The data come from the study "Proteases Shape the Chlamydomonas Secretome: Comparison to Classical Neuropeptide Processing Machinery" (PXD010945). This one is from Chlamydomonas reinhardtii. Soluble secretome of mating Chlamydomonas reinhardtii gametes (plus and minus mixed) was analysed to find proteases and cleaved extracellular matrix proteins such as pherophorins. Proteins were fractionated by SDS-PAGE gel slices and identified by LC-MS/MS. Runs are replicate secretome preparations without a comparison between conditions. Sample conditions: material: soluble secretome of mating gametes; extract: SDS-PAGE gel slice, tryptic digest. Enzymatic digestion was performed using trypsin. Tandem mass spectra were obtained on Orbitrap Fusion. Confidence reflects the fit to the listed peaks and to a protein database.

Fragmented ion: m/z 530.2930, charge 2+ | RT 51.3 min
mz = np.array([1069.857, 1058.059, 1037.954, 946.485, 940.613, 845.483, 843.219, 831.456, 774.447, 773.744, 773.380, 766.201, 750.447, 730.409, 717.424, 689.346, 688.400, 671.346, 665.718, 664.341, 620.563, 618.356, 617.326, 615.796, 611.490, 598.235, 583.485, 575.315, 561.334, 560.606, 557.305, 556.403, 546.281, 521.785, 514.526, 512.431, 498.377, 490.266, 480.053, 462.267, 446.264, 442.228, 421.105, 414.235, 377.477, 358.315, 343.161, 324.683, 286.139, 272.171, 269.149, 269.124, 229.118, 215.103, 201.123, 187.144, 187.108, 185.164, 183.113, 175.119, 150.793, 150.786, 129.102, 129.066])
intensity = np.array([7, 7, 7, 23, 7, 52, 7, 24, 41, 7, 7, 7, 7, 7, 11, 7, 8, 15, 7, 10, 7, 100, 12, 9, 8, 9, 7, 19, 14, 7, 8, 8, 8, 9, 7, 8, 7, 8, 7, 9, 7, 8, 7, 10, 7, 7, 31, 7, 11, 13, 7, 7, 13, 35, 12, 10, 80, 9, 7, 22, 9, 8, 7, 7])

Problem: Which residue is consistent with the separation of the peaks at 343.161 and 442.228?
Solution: The observed gap, 99.067, agrees with the residue mass of valine (V), 99.068.

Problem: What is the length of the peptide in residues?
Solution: Residues: 11.

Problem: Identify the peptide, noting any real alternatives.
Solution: DVAGVGVTSVR [99%]

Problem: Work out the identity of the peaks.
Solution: 129.07 is int. AG | 175.12 is y1 | 183.11 is int. VT-H2O | 187.11 is a2 | 201.12 is int. VT | 215.10 is b2 | 286.14 is b3 | 343.16 is b4 | 414.24 is a5 | 442.23 is b5 | 462.27 is y4 | 521.79 is parent-NH3(2+) | 561.33 is y5 | 618.36 is y6 | 717.42 is y7 | 774.45 is y8 | 845.48 is y9

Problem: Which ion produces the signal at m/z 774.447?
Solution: The ion y8 gives the peak at m/z 774.447; it corresponds to the last 8 residues (GVGVTSVR), charge 1+.

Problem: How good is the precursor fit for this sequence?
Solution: theoretical_mz=530.2933; error=-0.5 ppm.